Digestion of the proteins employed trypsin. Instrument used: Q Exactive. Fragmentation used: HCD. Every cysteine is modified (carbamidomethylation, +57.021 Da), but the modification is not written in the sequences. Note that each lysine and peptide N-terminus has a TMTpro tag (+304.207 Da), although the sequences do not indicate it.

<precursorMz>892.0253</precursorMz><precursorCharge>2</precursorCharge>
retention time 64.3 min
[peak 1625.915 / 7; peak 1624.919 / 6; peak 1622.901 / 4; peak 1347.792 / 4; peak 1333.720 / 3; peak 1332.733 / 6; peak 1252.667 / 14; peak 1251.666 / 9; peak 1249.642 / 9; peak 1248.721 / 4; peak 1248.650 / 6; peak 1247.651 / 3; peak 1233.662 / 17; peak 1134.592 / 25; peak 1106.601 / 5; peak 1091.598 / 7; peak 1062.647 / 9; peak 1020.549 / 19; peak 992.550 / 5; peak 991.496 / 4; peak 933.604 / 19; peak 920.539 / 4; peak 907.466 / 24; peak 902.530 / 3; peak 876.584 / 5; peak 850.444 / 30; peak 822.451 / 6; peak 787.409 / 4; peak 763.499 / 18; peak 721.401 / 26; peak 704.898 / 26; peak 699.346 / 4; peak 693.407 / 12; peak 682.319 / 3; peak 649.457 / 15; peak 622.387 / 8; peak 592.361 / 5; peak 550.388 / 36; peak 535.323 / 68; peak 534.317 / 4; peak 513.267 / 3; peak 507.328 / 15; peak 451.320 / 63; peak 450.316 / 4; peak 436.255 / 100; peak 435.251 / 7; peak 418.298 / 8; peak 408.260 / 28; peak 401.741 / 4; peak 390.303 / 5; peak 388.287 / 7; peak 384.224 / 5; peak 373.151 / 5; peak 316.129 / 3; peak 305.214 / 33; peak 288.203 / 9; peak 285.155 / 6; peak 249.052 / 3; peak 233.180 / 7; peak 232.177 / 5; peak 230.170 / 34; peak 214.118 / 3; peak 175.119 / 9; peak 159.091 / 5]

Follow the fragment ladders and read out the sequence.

With m/z 892.0253 and charge 2+, the precursor has a neutral mass of 1782.036 Da.

y ions in order from the C-terminus, measured from water plus a proton (19.018):
y1 451.320: +432.302 = K(+304.21)
y2 550.388: +99.068 = V
y3 649.457: +99.069 = V
y4 763.499: +114.042 = N
y5 876.584: +113.085 = L/I
y6 933.604: +57.020 = G
y7 1062.647: +129.043 = E
y8 1248.721: +186.074 = W
y9 1347.792: +99.071 = V
Final y -> MH+: 435.25 = M with the terminal +304.21

b ladder (N-terminus first), start = proton (1.007):
b1 436.255: +435.248 = M with the terminal +304.21
b2 535.323: +99.068 = V
b3 721.401: +186.078 = W
b4 850.444: +129.043 = E
b5 907.466: +57.022 = G
b6 1020.549: +113.083 = L/I
b7 1134.592: +114.043 = N
b8 1233.662: +99.070 = V
b9 1332.733: +99.071 = V
The last b ion falls 432.30 short of MH+ minus water, which corresponds to K(+304.21)

The matching peptide is MVWEGLNVVK; 1782.036 Da is its calculated mass. These steps cannot tell L from I.

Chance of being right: 99%
Interpreted peaks: 159.09 imm W; 214.12 int(NV); 285.16 int(GLN); 305.21 intact tag; 316.13 int(WE); 373.15 int(WEG); 384.22 int(GLNV); 408.26 a1; 436.26 b1; 451.32 y1; 507.33 a2; 535.32 b2; 550.39 y2; 649.46 y3; 693.41 a3; 721.40 b3; 763.50 y4; 822.45 a4; 850.44 b4; 876.58 y5; 907.47 b5; 933.60 y6; 992.55 a6; 1020.55 b6; 1062.65 y7; 1106.60 a7; 1134.59 b7; 1233.66 b8; 1248.72 y8; 1332.73 b9; 1347.79 y9